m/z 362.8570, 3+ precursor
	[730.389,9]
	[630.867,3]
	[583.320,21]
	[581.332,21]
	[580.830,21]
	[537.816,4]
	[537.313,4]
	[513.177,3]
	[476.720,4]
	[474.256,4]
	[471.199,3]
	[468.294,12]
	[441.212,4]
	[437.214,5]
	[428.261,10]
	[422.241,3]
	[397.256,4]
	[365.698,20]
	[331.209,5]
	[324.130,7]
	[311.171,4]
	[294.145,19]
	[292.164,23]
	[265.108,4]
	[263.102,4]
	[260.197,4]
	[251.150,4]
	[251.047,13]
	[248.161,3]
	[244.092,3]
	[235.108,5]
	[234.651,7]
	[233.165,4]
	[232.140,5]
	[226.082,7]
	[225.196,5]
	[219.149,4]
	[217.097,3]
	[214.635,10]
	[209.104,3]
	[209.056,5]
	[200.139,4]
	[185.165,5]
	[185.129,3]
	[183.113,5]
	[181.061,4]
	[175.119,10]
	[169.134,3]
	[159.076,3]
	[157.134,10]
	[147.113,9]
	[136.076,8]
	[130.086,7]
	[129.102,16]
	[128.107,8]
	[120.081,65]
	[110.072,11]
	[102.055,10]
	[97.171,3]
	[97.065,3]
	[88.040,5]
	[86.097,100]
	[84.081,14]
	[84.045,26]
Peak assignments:
  84.045 imm E-H2O
  84.081 imm K-NH3
  86.097 imm L/I
  88.040 imm D
  102.055 a1
  110.072 imm H
  120.081 imm F
  129.102 y1-H2O
  130.086 y1-NH3
  147.113 y1
  209.104 int. AH
  226.082 b2-H2O
  234.651 y4++
  235.108 int. FD-CO
  244.092 b2
  251.150 int. HI
  260.197 y2
  263.102 int. FD
  292.164 y5++
  324.130 int. DAH
  365.698 y6++
  397.256 y3
  422.241 y7++
  437.214 int. DAHI
  468.294 y4
  471.199 int. FDAH
  583.320 y5
  730.389 y6
Proposed peptides:
1. ENIFDAHIK [99%]
Modified residues: none | Elemental formula: C49H75N13O15 | Theoretical neutral mass: 1085.5506 Da | Error: -1.3 ppm | Matched intensity: 64% | Bonds covered: 7 of 8 | Protein match: RE02581p (Nrd1, Q5U158) | Position in protein: 174-182 | Observed mass: 1085.549 Da

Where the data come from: The sample comes from Drosophila melanogaster. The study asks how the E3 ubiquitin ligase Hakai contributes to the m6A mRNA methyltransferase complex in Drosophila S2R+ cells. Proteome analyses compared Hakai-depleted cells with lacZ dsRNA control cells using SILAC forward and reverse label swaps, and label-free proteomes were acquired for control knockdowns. The sample: strain: S2R+; material: cells; genotype: control knockdown (lacZ dsRNA). Protein digestion was performed with trypsin. How were the spectra acquired? On Q Exactive Plus, using HCD.